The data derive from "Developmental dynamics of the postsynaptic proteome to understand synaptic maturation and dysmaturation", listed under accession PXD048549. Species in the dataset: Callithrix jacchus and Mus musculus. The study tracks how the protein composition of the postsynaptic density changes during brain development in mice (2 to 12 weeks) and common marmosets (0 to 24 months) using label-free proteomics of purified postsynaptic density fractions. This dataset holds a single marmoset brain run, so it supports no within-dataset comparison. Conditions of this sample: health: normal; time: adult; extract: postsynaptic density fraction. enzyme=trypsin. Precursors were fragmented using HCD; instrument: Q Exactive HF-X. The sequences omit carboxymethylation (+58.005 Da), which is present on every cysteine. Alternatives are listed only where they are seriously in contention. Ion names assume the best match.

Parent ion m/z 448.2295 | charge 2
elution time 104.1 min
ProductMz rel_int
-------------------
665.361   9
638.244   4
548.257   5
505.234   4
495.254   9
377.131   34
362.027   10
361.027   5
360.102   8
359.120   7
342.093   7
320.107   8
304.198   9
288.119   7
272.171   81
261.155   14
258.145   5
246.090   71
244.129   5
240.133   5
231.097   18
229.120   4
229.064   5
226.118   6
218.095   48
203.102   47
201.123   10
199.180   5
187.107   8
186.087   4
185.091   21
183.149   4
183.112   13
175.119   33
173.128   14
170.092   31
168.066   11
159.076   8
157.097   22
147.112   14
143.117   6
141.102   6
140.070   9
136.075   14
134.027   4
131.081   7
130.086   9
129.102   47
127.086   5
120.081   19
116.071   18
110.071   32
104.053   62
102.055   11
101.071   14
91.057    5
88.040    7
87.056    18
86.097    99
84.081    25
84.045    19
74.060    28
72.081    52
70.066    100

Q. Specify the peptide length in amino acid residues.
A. It contains 8 residues.

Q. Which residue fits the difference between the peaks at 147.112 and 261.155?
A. Gap: 114.043 | Match: asparagine (N) | Residue mass: 114.043

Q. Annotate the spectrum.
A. 74.060 [a1], 84.045 [immonium E-H2O], 84.081 [immonium K-NH3], 86.097 [immonium L/I], 87.056 [immonium N], 102.055 [immonium E], 120.081 [immonium F], 129.102 [y1-H2O], 130.086 [y1-NH3], 147.112 [y1], 203.102 [a2], 231.097 [b2], 240.133 [GLS-H2O internal], 244.129 [y2-NH3], 258.145 [GLS internal], 261.155 [y2], 288.119 [b3], 495.254 [y4], 665.361 [y6]

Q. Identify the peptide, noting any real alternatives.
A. TEGLSFNK
Reliability: 99%

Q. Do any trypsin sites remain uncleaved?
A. No site was missed.

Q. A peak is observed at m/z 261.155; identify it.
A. At m/z 261.155 the ion is y2, which denotes the last 2 residues (NK), charge 1+.

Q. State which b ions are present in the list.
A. b2 and b3.

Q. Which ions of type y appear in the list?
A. y1, y2, y4 and y6.